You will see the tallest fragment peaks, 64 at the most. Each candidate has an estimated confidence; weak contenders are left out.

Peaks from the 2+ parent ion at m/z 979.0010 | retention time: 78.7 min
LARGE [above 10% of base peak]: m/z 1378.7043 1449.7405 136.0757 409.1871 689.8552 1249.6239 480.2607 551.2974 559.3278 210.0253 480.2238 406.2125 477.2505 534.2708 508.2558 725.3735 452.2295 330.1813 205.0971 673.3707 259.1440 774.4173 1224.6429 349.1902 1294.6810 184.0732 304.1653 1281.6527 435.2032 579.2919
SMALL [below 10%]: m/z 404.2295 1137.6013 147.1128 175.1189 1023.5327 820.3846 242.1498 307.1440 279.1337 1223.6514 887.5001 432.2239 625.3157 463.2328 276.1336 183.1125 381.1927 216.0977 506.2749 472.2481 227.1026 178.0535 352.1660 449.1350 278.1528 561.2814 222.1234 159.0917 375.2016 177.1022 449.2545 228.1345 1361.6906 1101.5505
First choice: GFFGVAPGSSYLTNPIAMK (almost certain, 99%)
Mods: none
Elemental formula: C91H137N21O25S
Share of listed intensity explained: 56%
Bond coverage: 14 of 18
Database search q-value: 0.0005
Organism: Porites lobata
Precursor neutral mass: 1955.987 Da
Specificity: one end was not made by the enzyme
Explained peaks: imm. Y (136.0757); y1 (147.1128); a2 (177.1022); b2 (205.0971); int(TN) (216.0977); int(GVA) (228.1345); y2 (278.1528); int(FGV) (304.1653); y3 (349.1902); b3 (352.1660); int(FGVA) (375.2016); a4 (381.1927); b4 (409.1871); a5 (480.2607); b5 (508.2558); a6 (551.2974); y5 (559.3278); b6-H2O (561.2814); b6 (579.2919); y6 (673.3707); y13 2+ (689.8552); y14 2+ (725.3735); y7 (774.4173); y8 (887.5001); y10 (1137.6013); y12 (1281.6527); y13 (1378.7043); y14 (1449.7405)

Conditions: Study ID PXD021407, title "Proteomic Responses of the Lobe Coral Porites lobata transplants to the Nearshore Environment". Origin (species): Porites lobata. Conditions of this sample: material: coral fragment; extract: host S9 post-mitochondrial protein fraction, tryptic digest. The peptides result from digestion with trypsin. The spectra come from Q Exactive, and fragmentation was by HCD.